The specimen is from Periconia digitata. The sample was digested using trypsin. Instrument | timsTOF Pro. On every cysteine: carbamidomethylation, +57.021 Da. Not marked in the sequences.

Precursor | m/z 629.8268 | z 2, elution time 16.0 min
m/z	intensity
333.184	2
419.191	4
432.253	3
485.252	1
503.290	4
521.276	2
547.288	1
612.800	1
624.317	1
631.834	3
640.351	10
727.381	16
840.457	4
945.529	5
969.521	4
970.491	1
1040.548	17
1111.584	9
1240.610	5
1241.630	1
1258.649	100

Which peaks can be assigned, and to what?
{"333.184": "y3", "432.253": "y4", "503.290": "y5", "640.351": "y6", "727.381": "y7", "840.457": "y8", "969.521": "y9", "485.252": "y9++", "1040.548": "y10", "1111.584": "y11", "419.191": "b4", "547.288": "y11-H2O++", "1258.649": "precursor"}

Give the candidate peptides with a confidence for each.
FAAEISHAVSAR (99%)